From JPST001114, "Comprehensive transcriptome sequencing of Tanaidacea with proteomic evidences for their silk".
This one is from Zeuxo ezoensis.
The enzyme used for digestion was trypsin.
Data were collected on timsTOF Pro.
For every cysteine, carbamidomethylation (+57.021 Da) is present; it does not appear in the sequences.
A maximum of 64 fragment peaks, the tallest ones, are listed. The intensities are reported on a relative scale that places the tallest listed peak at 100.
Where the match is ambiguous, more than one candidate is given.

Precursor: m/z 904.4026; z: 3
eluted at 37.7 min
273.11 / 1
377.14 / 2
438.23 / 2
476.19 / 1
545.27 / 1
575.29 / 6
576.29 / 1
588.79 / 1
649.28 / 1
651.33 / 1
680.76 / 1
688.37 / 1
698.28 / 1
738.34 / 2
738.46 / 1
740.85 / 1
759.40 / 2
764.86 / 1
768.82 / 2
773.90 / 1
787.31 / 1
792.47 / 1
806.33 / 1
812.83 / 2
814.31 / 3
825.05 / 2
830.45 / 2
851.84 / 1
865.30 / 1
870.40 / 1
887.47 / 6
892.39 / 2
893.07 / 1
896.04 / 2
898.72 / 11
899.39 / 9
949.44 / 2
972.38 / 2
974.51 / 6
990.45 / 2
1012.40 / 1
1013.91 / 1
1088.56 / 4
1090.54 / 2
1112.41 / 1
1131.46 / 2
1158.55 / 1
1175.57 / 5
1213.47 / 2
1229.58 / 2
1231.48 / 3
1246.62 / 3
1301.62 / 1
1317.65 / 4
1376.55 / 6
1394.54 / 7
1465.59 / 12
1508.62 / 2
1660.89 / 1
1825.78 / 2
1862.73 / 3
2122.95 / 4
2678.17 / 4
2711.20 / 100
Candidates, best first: {"SNGYAN[-17.0265]SHASSATYAASNSGAALHGYAK": "20%", "SN[-17.0265]GYANSHASSATYAASNSGAALHGYAK": "20%"}
Neutral mass: 2710.186 Da
Ion assignments, assuming the first:
- precursor, 2711.20
- b15, 1465.59
- precursor-17^3+, 898.72
- b14, 1394.54
- y5, 575.29
- y10, 974.51
- b14-18, 1376.55
- y9, 887.47
- y12, 1175.57
- y11, 1088.56
- y14, 1317.65
- b8, 814.31
- b13, 1231.48
- y13, 1246.62
- y7, 759.40
- b10, 972.38
- b16^2+, 768.82
- b13-18, 1213.47
- y20^2+, 949.44
- y13-17, 1229.58
- y4, 438.23
- y8, 830.45
- y12-17, 1158.55
- y6, 688.37
- b5-17, 476.19
- b22^2+, 1012.40
- b12-18, 1112.41
- y15^2+, 740.85